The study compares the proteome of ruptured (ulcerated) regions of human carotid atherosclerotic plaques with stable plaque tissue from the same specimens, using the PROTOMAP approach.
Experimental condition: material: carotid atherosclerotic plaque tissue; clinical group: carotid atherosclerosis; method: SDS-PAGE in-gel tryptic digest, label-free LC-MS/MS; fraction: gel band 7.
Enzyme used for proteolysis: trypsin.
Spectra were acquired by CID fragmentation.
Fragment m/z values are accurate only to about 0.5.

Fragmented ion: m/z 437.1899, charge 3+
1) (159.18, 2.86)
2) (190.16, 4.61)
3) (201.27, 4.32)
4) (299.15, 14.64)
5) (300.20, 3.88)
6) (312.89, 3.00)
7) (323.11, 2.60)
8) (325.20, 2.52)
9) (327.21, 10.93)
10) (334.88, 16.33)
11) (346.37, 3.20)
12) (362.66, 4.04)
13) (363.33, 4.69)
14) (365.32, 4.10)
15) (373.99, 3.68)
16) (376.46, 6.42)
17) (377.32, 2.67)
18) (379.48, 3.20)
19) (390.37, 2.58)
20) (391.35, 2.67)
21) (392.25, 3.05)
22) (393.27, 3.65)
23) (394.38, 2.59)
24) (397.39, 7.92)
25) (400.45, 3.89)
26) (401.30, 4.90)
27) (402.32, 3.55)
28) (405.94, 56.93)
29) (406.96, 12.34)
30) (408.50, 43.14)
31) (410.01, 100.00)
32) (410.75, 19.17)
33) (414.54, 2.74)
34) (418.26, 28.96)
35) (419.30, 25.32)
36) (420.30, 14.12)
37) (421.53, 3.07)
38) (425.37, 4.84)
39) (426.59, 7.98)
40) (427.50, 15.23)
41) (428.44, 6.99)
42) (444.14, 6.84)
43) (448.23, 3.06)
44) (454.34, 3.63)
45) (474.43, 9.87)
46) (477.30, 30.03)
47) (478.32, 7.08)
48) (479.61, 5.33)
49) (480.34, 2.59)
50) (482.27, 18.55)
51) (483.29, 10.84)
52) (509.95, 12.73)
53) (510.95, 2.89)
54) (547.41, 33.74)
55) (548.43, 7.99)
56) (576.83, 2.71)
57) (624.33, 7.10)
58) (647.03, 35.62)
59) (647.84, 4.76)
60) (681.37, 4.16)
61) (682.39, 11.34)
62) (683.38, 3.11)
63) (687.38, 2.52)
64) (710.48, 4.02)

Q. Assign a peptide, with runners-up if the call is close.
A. QYAHWM(ox)AAC(cam)R
How sure: high, 99%

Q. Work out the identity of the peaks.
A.
y4	477.30
y5	624.33
y7^2	474.43
y8^2	509.95
b4-H2O	482.27
y3 or y6^2	405.94
y4 isotope	478.32